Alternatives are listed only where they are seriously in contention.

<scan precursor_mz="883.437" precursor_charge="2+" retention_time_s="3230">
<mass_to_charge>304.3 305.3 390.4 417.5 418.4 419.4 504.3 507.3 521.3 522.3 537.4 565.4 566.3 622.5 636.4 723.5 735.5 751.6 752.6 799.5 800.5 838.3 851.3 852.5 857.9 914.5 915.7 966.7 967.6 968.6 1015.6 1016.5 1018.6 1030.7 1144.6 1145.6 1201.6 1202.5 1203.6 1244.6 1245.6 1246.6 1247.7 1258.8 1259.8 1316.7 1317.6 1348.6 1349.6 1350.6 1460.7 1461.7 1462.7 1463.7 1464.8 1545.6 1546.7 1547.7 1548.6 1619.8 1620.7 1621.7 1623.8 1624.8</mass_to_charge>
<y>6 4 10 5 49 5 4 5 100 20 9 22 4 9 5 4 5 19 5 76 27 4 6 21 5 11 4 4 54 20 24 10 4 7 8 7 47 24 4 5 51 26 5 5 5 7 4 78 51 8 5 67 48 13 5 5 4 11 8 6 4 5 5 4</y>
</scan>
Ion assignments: y4 (521.3), y11 (1348.6), y6 (799.5), b6 (967.6), b8 (1245.6), y11+i (1349.6), b1 (418.4), y10 (1201.6), y6+i (800.5), b8+i (1246.6), y8 (1015.6), y10+i (1202.5), b2 (565.4), b5 (852.5), y4+i (522.3), b6+i (968.6), b4 (751.6), y7 (914.5), a1 (390.4), y8+i (1016.5), a2 (537.4), b3 (622.5), y9 (1144.6), b9 (1316.7), y9+i (1145.6), b4+i (752.6), y5 (636.4), b1+i (419.4), b9+i (1317.6), b2+i (566.3), a4 (723.5), y7+i (915.7), y4-17 (504.3)
First choice: (itraq8)-LFGETDYDAFQR
Confidence in the match: almost certain
Runners-up: none
Modifications: an iTRAQ 8-plex tag on the N-terminus | Theoretical neutral mass: 1764.8626 Da | Bonds covered: 9 of 11 | Protein: Pre-mRNA-splicing factor 18 (Prpf18, Q9JKB8) | Neutral mass: 1764.859 Da

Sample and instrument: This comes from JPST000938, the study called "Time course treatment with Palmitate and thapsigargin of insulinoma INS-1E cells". Biological source: Rattus rattus. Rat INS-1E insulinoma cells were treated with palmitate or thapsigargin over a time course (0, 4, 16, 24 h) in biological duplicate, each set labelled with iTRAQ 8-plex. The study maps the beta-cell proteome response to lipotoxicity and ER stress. Enzyme used for proteolysis: trypsin. Measured on LTQ Orbitrap Velos (CID). The fragment scans are low resolution (about ±0.5 m/z).